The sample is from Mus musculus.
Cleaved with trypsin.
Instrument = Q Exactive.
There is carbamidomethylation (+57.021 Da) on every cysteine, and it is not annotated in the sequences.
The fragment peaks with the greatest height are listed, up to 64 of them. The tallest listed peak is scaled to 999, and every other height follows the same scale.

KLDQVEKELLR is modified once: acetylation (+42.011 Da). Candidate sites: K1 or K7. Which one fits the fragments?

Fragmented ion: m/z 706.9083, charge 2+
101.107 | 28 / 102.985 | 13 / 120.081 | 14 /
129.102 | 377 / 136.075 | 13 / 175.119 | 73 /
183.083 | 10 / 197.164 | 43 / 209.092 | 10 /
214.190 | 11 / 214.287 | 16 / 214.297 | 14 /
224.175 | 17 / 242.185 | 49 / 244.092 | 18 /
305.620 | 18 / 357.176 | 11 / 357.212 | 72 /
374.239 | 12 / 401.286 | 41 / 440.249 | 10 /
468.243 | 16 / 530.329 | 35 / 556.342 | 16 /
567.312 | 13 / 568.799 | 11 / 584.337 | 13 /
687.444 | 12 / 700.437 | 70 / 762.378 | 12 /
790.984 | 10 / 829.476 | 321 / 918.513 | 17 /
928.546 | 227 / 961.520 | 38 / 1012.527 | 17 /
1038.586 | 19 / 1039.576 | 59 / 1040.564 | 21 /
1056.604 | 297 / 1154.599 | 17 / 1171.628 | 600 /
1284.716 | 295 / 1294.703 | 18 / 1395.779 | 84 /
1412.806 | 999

The site that agrees with y6 at 829.476, y8 at 1056.604 and y9 at 1171.628 is K7 and not K1. The position is K7, as in KLDQVEK(ac)ELLR.

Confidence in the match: almost certain, 99%
Annotated peaks: 101.107 -> a1; 175.119 -> y1; 214.190 -> a2; 224.175 -> b2-H2O; 242.185 -> b2; 244.092 -> int(DQ); 357.176 -> int(LDQ); 357.212 -> b3; 401.286 -> y3; 468.243 -> b4-NH3; 530.329 -> y4; 556.342 -> a5; 567.312 -> b5-NH3; 584.337 -> b5; 700.437 -> y5; 829.476 -> y6; 928.546 -> y7; 1012.527 -> b8; 1038.586 -> y8-H2O; 1039.576 -> y8-NH3; 1056.604 -> y8; 1154.599 -> y9-NH3; 1171.628 -> y9; 1284.716 -> y10; 1412.806 -> p